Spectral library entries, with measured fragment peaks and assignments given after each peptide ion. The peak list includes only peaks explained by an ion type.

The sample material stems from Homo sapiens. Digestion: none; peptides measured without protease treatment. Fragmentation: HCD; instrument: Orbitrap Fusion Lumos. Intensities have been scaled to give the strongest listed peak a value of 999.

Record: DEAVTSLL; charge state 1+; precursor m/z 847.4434
201.087 43 [internal EA]
201.124 164 [internal VT]
217.082 90 [a2]
245.077 532 [b2]
245.186 108 [y2]
254.150 109 [internal AVT-H2O]
272.160 55 [internal AVT]
284.160 146 [internal TSL-H2O]
302.170 64 [internal TSL]
316.114 999 [b3]
387.188 89 [a4]
401.202 57 [internal EAVT]
415.182 197 [b4]
498.221 195 [b5-H2O]
516.229 64 [b5]
585.252 123 [b6-H2O]
Est. probability: 99%

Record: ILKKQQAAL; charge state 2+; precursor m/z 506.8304
115.087 51 [internal AA-CO]
132.102 149 [y1]
143.082 68 [internal AA]
199.181 957 [a2]
203.139 183 [y2]
227.175 354 [b2]
242.187 53 [b4^2]
257.197 34 [internal KK]
385.235 41 [y7-NH3^2]
393.745 389 [y7^2]
397.250 103 [b7-NH3^2]
405.764 89 [b7^2]
432.277 44 [b8-H2O^2]
432.769 108 [b8-NH3^2]
441.283 230 [b8^2]
450.288 513 [y8^2]
498.319 62 [parent-NH3^2]
530.294 46 [y5]
611.424 69 [b5]
658.388 265 [y6]
739.484 75 [b6]
786.484 999 [y7]
793.491 35 [b7-NH3]
810.522 152 [b7]
864.535 51 [b8-NH3]
881.555 117 [b8]
899.565 214 [y8]
Est. probability: 99%

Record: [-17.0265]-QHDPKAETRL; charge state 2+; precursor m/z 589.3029
110.071 48 [immonium H]
221.103 69 [a2]
226.155 76 [internal PK]
249.098 253 [b2]
336.130 60 [a3]
350.147 39 [internal HDP]
364.125 782 [b3]
389.251 140 [y3]
407.742 440 [y7^2]
518.295 61 [y4]
717.428 84 [y6]
789.351 67 [b7]
814.478 999 [y7]
929.506 74 [y8]
Est. probability: 99%

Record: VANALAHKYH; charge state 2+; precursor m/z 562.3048
110.071 374 [immonium H]
136.076 109 [immonium Y]
143.118 429 [a2]
156.077 862 [y1]
171.113 333 [b2]
186.087 133 [internal AN]
257.124 216 [internal ANA]
285.156 311 [b3]
319.141 315 [y2]
356.193 436 [b4]
420.230 161 [y7^2]
429.222 171 [y3-H2O]
447.235 315 [y3]
450.282 117 [internal LAHK]
468.739 203 [y8-NH3^2]
477.253 478 [y8^2]
512.770 752 [y9^2]
553.299 205 [parent-H2O^2]
553.790 258 [parent-NH3^2]
584.296 508 [y4]
655.332 999 [y5]
768.419 543 [y6]
805.470 185 [b8]
839.454 313 [y7]
953.495 432 [y8]
968.528 325 [b9]
Est. probability: 99%

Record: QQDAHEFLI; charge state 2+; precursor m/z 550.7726
110.071 29 [immonium H]
120.081 223 [immonium F]
132.102 295 [y1]
233.165 73 [internal FL-CO]
239.114 30 [b2-H2O]
240.098 114 [b2-NH3]
245.186 211 [y2]
257.124 40 [b2]
261.160 61 [internal FL]
267.109 29 [internal HE]
277.118 43 [internal EF]
281.622 99 [b5-H2O^2]
346.143 600 [b6-H2O^2]
355.125 44 [b3-NH3]
355.149 178 [b6^2]
419.678 837 [b7-H2O^2]
425.177 45 [b4-H2O]
428.683 143 [b7^2]
453.173 64 [internal DAHE]
476.220 201 [b8-H2O^2]
485.222 61 [b8^2]
541.767 161 [parent-H2O^2]
562.237 97 [b5-H2O]
563.220 146 [b5-NH3]
691.280 160 [b6-H2O]
692.264 594 [b6-NH3]
709.290 126 [b6]
828.367 34 [a7]
838.348 154 [b7-H2O]
839.333 999 [b7-NH3]
844.420 70 [y7]
856.359 187 [b7]
951.433 43 [b8-H2O]
952.417 344 [b8-NH3]
969.443 76 [b8]
Est. probability: 99%